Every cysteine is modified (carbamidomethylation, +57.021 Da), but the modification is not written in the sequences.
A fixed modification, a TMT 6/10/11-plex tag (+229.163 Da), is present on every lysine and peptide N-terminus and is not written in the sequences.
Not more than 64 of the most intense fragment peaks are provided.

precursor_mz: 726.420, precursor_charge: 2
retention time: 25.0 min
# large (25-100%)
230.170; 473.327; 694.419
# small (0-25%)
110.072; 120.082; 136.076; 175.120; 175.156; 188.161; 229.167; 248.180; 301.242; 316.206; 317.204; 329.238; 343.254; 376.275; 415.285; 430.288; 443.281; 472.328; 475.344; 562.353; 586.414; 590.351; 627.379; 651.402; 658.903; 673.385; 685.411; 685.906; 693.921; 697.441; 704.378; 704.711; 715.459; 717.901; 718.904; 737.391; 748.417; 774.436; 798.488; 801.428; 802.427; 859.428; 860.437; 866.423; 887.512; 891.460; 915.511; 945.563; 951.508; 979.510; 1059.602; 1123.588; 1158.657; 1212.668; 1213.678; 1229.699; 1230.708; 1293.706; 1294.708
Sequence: VNFM[Oxidation]EIPK
Estimated confidence: very high, 99%
Formula: C61[13C]8H112N12[15N]2O17S | Explained intensity: 77% | Species: Gallus gallus
What each peak is:
  694.42 prec-CH4SO++
  473.33 y2
  230.17 tag ion
  802.43 b5-CH4SO
  562.35 a3
  915.51 b6-CH4SO
  301.24 a1
  329.24 b1
  376.28 y1
  443.28 b2
  586.41 y3
  1059.60 y7-CH4SO
  866.42 b5
  590.35 b3
  798.49 y5-CH4SO
  979.51 b6
  715.46 y4
  945.56 y6-CH4SO
  673.39 b4-CH4SO
  415.29 a2
  717.90 prec-NH3++
  697.44 y4-H2O
  737.39 b4
  1123.59 y7
  120.08 imm. F

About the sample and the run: Material from Gallus gallus was analysed. Recorded for this sample: strain: specific-pathogen-free chicken; material: bursa of Fabricius; fraction: 5. The peptides result from digestion with trypsin. Mass spectrometer Q Exactive Plus, fragmentation HCD.